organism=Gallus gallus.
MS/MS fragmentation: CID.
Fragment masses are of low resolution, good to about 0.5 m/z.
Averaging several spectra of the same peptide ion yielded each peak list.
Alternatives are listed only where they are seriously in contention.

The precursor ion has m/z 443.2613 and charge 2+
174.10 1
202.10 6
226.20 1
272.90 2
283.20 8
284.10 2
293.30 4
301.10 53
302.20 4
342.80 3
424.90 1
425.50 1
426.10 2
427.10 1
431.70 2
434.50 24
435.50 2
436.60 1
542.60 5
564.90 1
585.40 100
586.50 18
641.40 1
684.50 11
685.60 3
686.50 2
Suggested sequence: NSVPITVR (probable, 90%)
Order taken from the database: N1-S2, P4-R8
Labelled peaks:
585.40  y5
301.10  b3
434.50  p-H2O²⁺
586.50  y5 M+1
684.50  y6
283.20  b3-H2O
202.10  b2
293.30  y5²⁺
342.80  y6²⁺
685.60  y6 M+1